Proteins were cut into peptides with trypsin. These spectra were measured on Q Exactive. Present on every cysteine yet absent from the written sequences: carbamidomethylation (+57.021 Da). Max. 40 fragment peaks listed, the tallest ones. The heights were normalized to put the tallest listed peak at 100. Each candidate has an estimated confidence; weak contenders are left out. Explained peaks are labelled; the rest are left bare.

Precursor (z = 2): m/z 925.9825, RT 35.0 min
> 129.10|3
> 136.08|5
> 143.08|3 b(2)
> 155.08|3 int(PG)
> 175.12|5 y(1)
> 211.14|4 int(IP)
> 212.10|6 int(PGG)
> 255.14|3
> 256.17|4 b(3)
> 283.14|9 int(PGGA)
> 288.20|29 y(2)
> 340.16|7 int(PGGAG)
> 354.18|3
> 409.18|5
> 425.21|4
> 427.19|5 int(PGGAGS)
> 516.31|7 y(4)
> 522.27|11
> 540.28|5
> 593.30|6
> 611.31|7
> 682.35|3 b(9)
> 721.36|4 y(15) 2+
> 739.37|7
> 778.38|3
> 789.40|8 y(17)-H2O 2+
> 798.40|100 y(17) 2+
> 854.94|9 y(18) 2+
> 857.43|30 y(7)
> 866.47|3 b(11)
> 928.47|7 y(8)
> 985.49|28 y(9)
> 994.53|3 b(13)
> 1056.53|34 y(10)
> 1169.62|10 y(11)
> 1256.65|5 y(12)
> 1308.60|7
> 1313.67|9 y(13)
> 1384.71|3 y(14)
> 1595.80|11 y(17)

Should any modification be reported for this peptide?
No, there is none to report.

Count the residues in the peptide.
A total of 20 residues.

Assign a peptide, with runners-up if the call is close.
#1 AAIPGGAGSIAGAPEDLDLR (prob. 99%)

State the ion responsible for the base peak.
mz=798.40; ion=y(17) 2+; description=the last 17 residues (PGGAGSIAGAPEDLDLR), charge 2+